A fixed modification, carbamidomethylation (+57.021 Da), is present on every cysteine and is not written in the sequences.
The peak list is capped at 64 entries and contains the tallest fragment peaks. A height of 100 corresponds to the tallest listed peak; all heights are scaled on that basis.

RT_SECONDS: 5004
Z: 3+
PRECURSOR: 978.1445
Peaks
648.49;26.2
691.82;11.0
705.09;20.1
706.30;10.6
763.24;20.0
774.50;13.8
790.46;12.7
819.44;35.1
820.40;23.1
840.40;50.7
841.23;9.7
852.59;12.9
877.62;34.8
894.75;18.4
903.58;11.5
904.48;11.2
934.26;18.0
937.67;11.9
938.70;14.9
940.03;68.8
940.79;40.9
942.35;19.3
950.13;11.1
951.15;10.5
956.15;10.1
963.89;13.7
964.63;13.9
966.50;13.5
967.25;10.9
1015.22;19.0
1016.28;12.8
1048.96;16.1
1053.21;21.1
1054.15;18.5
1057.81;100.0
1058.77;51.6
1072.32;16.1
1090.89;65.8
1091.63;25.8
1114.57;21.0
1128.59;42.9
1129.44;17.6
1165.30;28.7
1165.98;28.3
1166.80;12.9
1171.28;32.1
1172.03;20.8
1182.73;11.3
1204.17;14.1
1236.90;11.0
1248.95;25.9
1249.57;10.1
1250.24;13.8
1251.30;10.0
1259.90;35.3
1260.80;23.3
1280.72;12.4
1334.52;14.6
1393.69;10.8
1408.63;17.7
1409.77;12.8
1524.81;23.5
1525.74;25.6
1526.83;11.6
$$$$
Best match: DGIEPGHIPGSVNIPFTEFLTNEGLEK and a sodium ion in place of a proton (+21.982 Da), position not fixed by the fragments
Confidence in the match: 40%
Precursor neutral mass: 2931.412 Da
Peak labels: 790.46 y7, 903.58 y8 +L, 1280.72 y11 +TEF, 1524.81 y13 +PF, 763.24 y13 2+, 819.44 y14 2+ +I, 1248.95 y23 2+, 940.03 y26 3+ +GIE[+21.9819], 648.49 b13 2+, 1408.63 b14 +I, 705.09 b14 2+, 877.62 b17 2+ +PFT, 942.35 b18 2+ +E, 1072.32 b20 2+ +FL, 1393.69 b26 2+, 1409.77 b14 13C, 1525.74 y13 13C

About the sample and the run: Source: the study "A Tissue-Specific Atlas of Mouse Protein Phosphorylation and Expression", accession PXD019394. The origin of the sample is Mus musculus. Conditions of this sample: run type: fraction series; material: brain; extract: whole proteome, in-gel tryptic digest; fraction: 10. Proteins were subjected to digestion with trypsin. Setup: LTQ Orbitrap, CID. Low-resolution MS/MS; allow 0.5 m/z on fragment masses.